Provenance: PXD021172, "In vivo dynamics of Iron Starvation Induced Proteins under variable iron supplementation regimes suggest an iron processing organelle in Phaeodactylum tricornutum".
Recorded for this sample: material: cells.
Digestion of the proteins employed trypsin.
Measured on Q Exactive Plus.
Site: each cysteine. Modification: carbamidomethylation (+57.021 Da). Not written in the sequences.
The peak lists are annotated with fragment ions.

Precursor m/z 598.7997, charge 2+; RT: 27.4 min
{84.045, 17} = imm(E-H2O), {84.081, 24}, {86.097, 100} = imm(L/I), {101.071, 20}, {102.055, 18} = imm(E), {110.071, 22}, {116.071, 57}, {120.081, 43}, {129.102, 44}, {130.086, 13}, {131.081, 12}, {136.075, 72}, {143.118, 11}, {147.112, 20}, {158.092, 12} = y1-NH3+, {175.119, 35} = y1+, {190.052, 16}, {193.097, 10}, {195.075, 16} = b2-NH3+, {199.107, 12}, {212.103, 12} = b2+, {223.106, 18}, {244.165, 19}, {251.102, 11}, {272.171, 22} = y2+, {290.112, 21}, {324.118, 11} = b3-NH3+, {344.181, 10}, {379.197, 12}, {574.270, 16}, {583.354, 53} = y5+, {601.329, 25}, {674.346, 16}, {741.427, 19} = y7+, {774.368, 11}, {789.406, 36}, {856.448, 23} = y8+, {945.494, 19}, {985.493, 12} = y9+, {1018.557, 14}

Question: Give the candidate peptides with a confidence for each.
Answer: NPEDGTPTIPR
Confidence: very high

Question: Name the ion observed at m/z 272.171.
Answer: The ion y2+ gives the peak at m/z 272.171; it corresponds to the last 2 residues (PR), charge 1+.

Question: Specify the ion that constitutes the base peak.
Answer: For m/z 86.097, the assignment is imm(L/I): the immonium ion of leucine or isoleucine.

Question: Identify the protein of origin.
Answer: Cyclic nucleotide-binding domain-containing protein (PTTT1_LOCUS32015, A0A8J9SQF1), residues 244 to 254.